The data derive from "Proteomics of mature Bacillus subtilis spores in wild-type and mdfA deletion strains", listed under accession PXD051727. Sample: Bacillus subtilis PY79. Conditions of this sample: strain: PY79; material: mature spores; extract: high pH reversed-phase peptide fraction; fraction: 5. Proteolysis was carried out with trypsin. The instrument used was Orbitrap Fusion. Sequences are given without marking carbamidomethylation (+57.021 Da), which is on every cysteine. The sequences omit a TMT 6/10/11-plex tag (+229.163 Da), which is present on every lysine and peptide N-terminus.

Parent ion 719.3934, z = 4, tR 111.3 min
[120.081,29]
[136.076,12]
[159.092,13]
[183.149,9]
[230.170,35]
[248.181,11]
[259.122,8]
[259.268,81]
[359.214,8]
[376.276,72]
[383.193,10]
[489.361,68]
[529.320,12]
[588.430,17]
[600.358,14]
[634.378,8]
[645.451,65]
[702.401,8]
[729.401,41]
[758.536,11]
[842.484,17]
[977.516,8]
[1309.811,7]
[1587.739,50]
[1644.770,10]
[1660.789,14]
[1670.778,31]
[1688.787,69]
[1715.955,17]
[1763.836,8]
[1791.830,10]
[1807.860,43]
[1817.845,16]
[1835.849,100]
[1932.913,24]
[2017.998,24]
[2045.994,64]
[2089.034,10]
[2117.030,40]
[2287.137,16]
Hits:
1. ELGAELTSEYQDTFPLAIGVLK plus a sodium ion in place of a proton (+21.982 Da), site not determined (90%)
Source protein: Hypoxanthine-guanine phosphoribosyltransferase (hprT, P37472); Residues: 22-43; Organism: Bacillus subtilis; Observed mass: 2873.544 Da
Peak labels: immonium F (120.08), immonium Y (136.08), tag ion (230.17), b1 (359.21), y1 (376.28), y2 (489.36), b3 (529.32), y3 (588.43), b4 (600.36), y4 (645.45), b5 (729.40), y5 (758.54), b6 (842.48), b12 (1587.74), a13 (1660.79), b13-H2O (1670.78), b13 (1688.79), y13 (1715.96), a14 (1807.86), b14-H2O (1817.85), b14 (1835.85), b15 (1932.91), a16 (2018.00), b16 (2045.99), a17 (2089.03), b17 (2117.03), b19 (2287.14)